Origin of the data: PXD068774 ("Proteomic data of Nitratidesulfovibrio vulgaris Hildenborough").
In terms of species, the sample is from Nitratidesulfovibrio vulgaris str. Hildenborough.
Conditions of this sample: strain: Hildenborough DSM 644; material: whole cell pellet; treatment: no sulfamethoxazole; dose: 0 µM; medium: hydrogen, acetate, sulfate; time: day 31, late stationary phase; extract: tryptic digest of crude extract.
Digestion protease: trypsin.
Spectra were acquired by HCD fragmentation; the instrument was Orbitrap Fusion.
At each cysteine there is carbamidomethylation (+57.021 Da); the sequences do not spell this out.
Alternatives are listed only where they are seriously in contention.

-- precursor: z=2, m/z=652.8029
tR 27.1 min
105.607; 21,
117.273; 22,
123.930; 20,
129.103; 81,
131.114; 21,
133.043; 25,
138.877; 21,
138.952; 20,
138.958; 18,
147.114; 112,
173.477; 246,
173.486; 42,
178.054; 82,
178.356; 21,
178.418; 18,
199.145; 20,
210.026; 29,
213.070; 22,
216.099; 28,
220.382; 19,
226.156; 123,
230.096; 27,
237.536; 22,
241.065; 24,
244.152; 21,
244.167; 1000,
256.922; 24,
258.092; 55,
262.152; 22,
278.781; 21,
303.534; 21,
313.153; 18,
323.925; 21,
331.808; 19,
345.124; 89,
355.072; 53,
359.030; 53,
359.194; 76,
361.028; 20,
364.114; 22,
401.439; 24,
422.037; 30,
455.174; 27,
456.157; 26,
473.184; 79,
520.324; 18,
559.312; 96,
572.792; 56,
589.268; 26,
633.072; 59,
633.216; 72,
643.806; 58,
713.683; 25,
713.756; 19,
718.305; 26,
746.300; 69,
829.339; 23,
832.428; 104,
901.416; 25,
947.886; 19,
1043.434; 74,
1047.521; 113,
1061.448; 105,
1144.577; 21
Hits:
1. CPSQCITVDPK: firm
PTMs: only the fixed ones
Explained intensity: 68%
Cleavages seen: 9 of 10
Taxon: Nitratidesulfovibrio vulgaris
Annotation: 244.167 is y2, 226.156 is y2-H2O, 1047.521 is y9, 147.114 is y1, 1061.448 is b9, 832.428 is y7, 559.312 is y5, 345.124 is b3, 129.103 is y1-H2O, 473.184 is b4, 359.194 is y3, 1043.434 is b9-H2O, 633.216 is b5, 746.300 is b6, 643.806 is p-H2O 2+, 572.792 is y10 2+, 258.092 is b2, 216.099 is int. SQ, 230.096 is a2, 455.174 is b4-H2O, 718.305 is a6, 456.157 is b4-NH3, 133.043 is a1, 829.339 is b7-H2O, 1144.577 is y10, 313.153 is int. PSQ